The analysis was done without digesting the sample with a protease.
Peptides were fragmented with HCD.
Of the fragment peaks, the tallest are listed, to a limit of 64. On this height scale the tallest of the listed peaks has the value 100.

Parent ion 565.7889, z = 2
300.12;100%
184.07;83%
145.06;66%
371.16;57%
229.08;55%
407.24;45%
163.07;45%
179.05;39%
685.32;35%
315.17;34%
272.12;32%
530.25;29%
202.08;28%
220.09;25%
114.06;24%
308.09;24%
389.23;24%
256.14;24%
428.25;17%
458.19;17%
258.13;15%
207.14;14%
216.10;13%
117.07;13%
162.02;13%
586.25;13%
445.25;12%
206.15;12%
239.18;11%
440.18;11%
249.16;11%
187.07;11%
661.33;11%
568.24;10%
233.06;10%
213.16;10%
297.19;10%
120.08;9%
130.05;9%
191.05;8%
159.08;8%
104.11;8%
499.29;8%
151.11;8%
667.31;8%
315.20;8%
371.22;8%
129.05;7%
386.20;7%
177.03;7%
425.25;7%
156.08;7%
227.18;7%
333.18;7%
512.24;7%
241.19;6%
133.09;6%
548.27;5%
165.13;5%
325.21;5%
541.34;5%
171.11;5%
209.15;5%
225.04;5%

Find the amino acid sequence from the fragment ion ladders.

Precursor: m/z 565.7889; charge: 2+; neutral mass: 1129.563 Da.

The y ladder begins at 19.018 (water plus a proton) and is read from the C-terminus:
y2 163.07: +144.05 = maybe G + S; order not shown
y3 220.09: +57.02 = G
y4 333.18: +113.09 = L/I
From the end of the y ladder to the whole peptide (MH+): 797.39 = residues not identified by this step

b ladder, read from the N-terminal end, beginning with a proton (1.007):
b1 114.06: +113.05 = A with the terminal +42.01
b2 229.08: +115.02 = D
b3 300.12: +71.04 = A
b4 371.16: +71.04 = A
b5 458.19: +87.03 = S
b6 586.25: +128.06 = Q
b7 685.32: +99.07 = V

Between the cleavages of b 685.32 and y 333.18, by the precursor mass: 113.08 = L/I

Sequence with mass gaps: (+42.01)-ADAASQVLLG(144.05 Da). Read L as L or I.

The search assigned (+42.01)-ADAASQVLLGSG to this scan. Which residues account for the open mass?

144.05: SG, 144.053 by calculation
Peptide mass: 1129.562 Da (calculated).

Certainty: very strong, 99%
Identified fragments: y_2+ at 163.07, y_3+ at 220.09, y_4+ at 333.18, b_1+ at 114.06, b_2+ at 229.08, b_3+ at 300.12, b_4+ at 371.16, b_5+ at 458.19, b_6+ at 586.25, b_7+ at 685.32, y_2-H2O+ at 145.06, y_3-H2O+ at 202.08, y_4-H2O+ at 315.17, y_5-H2O+ at 428.25, b_5-H2O+ at 440.18, b_6-H2O+ at 568.24, b_7-H2O+ at 667.31, a_3+ at 272.12, internal AS at 159.08, internal LG at 171.11, internal DA at 187.07, internal VL at 213.16, internal SQ at 216.10, internal LL at 227.18, internal ASQV at 386.20